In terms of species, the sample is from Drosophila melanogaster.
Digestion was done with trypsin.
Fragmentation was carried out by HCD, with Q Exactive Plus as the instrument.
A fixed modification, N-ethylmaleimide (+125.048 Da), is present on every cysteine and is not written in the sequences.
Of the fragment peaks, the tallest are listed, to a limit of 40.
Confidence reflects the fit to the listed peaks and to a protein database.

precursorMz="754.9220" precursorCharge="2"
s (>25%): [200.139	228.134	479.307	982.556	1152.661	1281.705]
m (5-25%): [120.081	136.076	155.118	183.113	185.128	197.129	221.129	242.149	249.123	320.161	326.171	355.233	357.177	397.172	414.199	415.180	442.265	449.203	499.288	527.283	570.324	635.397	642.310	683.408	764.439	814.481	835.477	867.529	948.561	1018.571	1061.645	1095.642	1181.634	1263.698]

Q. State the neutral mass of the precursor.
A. 1507.829 Da, i.e. (m/z − 1.00728) × 2.

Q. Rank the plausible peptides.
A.
1) NIEGLDIALQSIGR[+10.0083] (confident, 99%)

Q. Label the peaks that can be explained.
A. 185.13 y1+, 200.14 a2+, 228.13 b2+, 242.15 y2+, 355.23 y3+, 357.18 b3+, 397.17 b4-NH3+, 414.20 b4+, 415.18 int. EGLD, 442.27 y4+, 499.29 a5+, 527.28 b5+, 570.32 y5+, 642.31 b6+, 683.41 y6+, 867.53 y8+, 982.56 y9+, 1095.64 y10+, 1152.66 y11+, 1263.70 y12-H2O+, 1281.71 y12+

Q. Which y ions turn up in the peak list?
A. y1, y2, y3, y4, y5, y6, y8, y9, y10, y11 and y12.

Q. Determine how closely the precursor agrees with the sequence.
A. The m/z should be 754.9190 in theory, so the error is +4.0 ppm.